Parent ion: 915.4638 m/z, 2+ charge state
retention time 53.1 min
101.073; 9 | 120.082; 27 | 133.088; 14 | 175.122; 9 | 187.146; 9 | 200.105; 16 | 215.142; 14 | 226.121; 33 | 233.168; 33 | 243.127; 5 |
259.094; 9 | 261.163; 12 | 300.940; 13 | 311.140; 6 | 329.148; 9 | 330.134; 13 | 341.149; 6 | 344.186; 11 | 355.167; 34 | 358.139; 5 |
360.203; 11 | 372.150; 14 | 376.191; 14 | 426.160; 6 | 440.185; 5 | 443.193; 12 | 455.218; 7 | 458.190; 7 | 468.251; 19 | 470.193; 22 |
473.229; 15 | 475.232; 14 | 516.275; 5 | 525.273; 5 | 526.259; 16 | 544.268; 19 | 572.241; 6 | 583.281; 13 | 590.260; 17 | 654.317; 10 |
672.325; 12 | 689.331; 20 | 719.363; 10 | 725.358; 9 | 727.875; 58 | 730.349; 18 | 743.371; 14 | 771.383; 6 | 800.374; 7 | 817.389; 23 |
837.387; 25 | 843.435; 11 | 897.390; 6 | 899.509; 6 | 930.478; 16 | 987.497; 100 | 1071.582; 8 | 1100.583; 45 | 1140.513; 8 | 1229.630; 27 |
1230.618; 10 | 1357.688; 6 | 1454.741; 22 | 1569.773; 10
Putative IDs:
1) FIDPQEIGLQVDDNAR	confident
Formula: C79H124N22O28; Calculated monoisotopic mass: 1828.8955 Da; Mass error: +9.6 ppm; Bond coverage: 13 of 15; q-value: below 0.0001; Measured neutral mass: 1828.913 Da; Order not shown by the fragments: F1-I2, N14-A15
Assigned peaks:
* 175.122 = y1
* 360.203 = y3
* 475.232 = y4
* 590.260 = y5
* 689.331 = y6
* 817.389 = y7
* 930.478 = y8
* 987.497 = y9
* 1100.583 = y10
* 1229.630 = y11
* 1357.688 = y12
* 1454.741 = y13
* 727.875 = y13²⁺
* 1569.773 = y14
* 261.163 = b2
* 376.191 = b3
* 730.349 = b6
* 843.435 = b7
* 719.363 = y13-NH3²⁺
* 233.168 = a2
* 226.121 = int. PQ
* 330.134 = int. VDD
* 341.149 = int. DPQ
* 355.167 = int. PQE
* 468.251 = int. PQEI
* 470.193 = int. DPQE
* 525.273 = int. PQEIG
* 101.073 = imm Q
* 120.082 = imm F

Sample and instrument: Experimental condition: material: bacterial cells; medium: meat simulation medium; time: exponential growth phase. Protease: trypsin. Setup: Q Exactive HF-X, HCD.